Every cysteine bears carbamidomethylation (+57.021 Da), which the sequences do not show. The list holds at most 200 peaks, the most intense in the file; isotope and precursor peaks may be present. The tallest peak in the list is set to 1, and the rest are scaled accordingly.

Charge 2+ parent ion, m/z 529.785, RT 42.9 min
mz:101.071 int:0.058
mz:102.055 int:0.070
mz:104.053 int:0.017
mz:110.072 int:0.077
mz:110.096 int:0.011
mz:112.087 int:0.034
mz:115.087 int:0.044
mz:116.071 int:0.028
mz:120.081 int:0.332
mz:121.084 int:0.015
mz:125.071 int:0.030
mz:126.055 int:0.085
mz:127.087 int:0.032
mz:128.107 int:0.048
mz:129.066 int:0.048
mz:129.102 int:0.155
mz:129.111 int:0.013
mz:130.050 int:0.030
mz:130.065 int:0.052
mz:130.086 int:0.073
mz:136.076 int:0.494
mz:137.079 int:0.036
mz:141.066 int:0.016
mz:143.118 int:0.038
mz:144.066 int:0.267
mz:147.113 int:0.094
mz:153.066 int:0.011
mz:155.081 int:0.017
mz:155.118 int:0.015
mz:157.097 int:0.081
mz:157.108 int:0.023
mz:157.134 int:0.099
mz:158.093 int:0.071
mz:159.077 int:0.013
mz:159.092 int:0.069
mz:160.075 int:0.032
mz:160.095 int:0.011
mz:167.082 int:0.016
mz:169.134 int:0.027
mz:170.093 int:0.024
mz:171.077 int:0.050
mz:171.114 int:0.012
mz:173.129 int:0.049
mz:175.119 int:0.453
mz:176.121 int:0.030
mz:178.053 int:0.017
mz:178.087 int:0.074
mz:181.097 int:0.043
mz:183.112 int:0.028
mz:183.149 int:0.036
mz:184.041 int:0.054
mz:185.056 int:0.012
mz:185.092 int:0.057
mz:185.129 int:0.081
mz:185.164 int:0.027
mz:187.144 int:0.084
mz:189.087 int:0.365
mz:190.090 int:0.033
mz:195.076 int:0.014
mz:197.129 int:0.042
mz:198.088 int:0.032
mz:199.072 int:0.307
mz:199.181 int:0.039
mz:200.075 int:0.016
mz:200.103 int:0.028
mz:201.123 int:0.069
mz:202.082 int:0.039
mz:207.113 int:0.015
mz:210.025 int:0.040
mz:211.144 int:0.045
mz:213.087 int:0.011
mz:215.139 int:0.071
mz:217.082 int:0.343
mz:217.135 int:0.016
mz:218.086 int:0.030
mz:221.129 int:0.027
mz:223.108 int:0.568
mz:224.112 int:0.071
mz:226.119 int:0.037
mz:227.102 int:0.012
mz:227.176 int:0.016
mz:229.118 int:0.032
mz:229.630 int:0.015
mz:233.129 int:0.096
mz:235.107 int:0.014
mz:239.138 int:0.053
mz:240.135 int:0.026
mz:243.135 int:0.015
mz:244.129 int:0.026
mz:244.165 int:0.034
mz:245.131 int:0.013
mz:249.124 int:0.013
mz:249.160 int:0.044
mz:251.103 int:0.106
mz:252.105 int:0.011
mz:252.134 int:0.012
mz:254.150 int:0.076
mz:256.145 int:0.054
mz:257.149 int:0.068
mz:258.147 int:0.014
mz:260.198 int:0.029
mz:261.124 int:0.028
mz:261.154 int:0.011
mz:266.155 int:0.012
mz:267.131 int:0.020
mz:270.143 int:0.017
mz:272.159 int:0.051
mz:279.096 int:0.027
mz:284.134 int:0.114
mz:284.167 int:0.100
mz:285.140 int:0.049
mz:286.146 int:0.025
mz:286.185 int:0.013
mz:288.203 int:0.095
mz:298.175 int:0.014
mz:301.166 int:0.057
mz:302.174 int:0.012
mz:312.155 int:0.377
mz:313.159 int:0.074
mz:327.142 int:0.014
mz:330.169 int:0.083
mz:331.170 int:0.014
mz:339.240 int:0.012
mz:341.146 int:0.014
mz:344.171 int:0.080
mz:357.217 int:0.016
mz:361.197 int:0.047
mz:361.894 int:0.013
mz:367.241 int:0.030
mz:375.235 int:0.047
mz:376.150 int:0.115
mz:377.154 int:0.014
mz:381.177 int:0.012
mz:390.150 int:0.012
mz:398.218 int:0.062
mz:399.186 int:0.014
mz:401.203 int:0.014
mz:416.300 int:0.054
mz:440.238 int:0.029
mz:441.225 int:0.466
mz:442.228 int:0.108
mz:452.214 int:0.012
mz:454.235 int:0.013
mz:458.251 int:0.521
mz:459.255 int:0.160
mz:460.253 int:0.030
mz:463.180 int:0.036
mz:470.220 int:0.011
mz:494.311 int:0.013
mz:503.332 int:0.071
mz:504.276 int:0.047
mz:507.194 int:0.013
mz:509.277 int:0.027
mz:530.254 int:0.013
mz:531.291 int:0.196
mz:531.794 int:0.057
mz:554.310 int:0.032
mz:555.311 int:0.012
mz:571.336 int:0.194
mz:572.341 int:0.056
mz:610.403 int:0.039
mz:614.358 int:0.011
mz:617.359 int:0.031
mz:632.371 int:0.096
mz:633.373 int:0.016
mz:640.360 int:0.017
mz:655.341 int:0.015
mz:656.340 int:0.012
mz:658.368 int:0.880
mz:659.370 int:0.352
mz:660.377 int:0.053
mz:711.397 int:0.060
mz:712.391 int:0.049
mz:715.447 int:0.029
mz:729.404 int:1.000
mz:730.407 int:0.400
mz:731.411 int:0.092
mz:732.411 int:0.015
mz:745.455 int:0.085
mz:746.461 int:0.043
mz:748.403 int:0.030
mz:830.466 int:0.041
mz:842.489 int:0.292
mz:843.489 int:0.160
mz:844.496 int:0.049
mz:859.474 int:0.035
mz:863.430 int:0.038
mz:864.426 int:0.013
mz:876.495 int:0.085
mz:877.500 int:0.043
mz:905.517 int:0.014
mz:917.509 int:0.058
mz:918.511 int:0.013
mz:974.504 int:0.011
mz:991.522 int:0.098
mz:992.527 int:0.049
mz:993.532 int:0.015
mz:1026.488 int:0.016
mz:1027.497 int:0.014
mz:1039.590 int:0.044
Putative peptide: DTLASLPWR, very high
Chemical formula: C48H75N13O14
Monoisotopic mass: 1057.5556 Da
Explained intensity: 54%
Backbone bonds with an ion: 7 of 8
Protein: Schlafen-like protein 1 (SLFNL1, Q499Z3)
Location: 103-111
Organism: Homo sapiens
Measured neutral mass: 1057.555 Da
Residues the ladder does not order: D1-T2
Marked peaks: 175.119 -> y1 | 361.197 -> y2 | 458.251 -> y3 | 571.336 -> y4 | 658.368 -> y5 | 729.404 -> y6 | 842.489 -> y7 | 217.082 -> b2 | 330.169 -> b3 | 401.203 -> b4 | 157.108 -> y1-18 | 158.093 -> y1-17 | 344.171 -> y2-17 | 440.238 -> y3-18 | 441.225 -> y3-17 | 554.310 -> y4-17 | 640.360 -> y5-18 | 711.397 -> y6-18 | 199.072 -> b2-18 | 312.155 -> b3-18 | 470.220 -> b5-18 | 189.087 -> a2 | 302.174 -> a3 | 141.066 -> int. AS-18 | 157.134 -> int. LA-28 | 159.077 -> int. AS | 173.129 -> int. SL-28 | 183.112 -> int. SL-18 | 183.149 -> int. LP-28 | 185.129 -> int. LA | 187.144 -> int. TL-28 | 197.129 -> int. TL-18 | 201.123 -> int. SL | 211.144 -> int. LP | 215.139 -> int. TL | 254.150 -> int. LAS-18 | 272.159 -> int. LAS | 298.175 -> int. SLP | 112.087 -> imm R-17 | 159.092 -> imm W | 160.095 -> imm W+i | 176.121 -> y1+i | 190.090 -> a2+i | 200.075 -> b2-18+i | 218.086 -> b2+i | 313.159 -> b3-18+i | 331.170 -> b3+i | 442.228 -> y3-17+i | 459.255 -> y3+i | 555.311 -> y4-17+i | 572.341 -> y4+i | 659.370 -> y5+i | 660.377 -> y5+2i | 730.407 -> y6+i | 731.411 -> y6+2i | 732.411 -> y6+3i | 843.489 -> y7+i | 844.496 -> y7+2i

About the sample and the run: Taxon: Homo sapiens. Recorded for this sample: material: ejaculated spermatozoa. The sample was digested using trypsin. Fragmentation was done with HCD.